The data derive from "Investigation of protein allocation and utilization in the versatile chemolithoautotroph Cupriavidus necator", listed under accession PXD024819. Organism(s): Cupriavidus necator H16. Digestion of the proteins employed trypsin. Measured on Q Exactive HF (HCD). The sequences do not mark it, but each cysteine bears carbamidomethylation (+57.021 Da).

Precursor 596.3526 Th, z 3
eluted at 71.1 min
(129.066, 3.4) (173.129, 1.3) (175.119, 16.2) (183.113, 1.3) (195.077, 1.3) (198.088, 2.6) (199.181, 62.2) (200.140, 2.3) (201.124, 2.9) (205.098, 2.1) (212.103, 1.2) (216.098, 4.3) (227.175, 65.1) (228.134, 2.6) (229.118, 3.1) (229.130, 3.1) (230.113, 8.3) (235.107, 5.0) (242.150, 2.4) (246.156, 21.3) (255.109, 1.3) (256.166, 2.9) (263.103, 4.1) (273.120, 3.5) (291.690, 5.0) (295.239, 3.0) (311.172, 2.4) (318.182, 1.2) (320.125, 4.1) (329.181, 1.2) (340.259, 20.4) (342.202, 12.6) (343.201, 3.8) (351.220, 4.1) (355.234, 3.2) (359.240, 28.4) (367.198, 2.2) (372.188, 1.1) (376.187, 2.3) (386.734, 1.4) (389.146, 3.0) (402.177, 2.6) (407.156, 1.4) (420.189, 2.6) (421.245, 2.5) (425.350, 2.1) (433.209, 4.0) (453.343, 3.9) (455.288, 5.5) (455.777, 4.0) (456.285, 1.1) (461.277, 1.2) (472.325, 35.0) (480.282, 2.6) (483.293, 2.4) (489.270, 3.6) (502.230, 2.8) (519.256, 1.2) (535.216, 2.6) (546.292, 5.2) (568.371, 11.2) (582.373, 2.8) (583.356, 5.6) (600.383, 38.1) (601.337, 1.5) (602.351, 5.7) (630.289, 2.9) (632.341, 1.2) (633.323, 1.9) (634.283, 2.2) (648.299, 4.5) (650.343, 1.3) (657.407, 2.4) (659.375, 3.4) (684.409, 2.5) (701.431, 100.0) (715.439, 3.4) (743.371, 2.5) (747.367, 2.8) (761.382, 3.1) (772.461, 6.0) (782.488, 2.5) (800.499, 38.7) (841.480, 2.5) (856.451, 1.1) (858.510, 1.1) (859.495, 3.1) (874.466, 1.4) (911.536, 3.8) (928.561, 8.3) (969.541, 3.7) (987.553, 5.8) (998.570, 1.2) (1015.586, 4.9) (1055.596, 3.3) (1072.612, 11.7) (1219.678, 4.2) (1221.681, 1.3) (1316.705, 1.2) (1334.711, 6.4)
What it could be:
1. ILILDFGSQVTQLIAR (very strong, 99%)
Mods: none
Intensity explained: 87%
Bonds covered: 14 of 15
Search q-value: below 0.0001
From protein: GMP synthase [glutamine-hydrolyzing] (guaA, Q0KA43)
Annotation: 701.431 y6+; 227.175 b2+; 199.181 a2+; 800.499 y7+; 600.383 y5+; 472.325 y4+; 359.240 y3+; 246.156 y2+; 340.259 b3+; 175.119 y1+; 342.202 internal ILD; 1072.612 y10+; 568.371 b5+; 230.113 internal TQ; 928.561 y8+; 1334.711 y12+; 772.461 b7+; 987.553 b9+; 583.356 y5-NH3+; 455.288 internal LILD; 235.107 internal DF-CO; 1015.586 y9+; 216.098 internal SQ; 1219.678 y11+; 263.103 internal DF; 351.220 y6++; 320.125 internal DFG; 455.777 y8-H2O++; 433.209 internal LDFG; 453.343 b4+; 911.536 y8-NH3+; 343.201 internal TQL; 969.541 b9-H2O+; 489.270 internal ILDF; 273.120 internal GSQ; 715.439 b6+; 355.234 internal QLI; 229.118 internal LD; 859.495 b8+; 229.130 y2-NH3+; 201.124 internal VT; 228.134 internal QV; 198.088 internal SQ-H2O; 420.189 internal FGSQ; 782.488 y7-H2O+; 684.409 y6-NH3+; 841.480 b8-H2O+; 311.172 internal QVT-H2O; 242.150 internal QL; 376.187 internal LDF; 200.140 internal QV-CO; 205.098 internal FG; 425.350 a4+; 601.337 y11-H2O++; 407.156 internal DFGS; 173.129 internal VT-CO; 255.109 internal GSQ-H2O; 183.113 internal VT-H2O; 998.570 y9-NH3+; 1316.705 y12-H2O+; 329.181 internal QVT; 212.103 internal TQ-H2O; 372.188 internal GSQV; 456.285 internal TQLI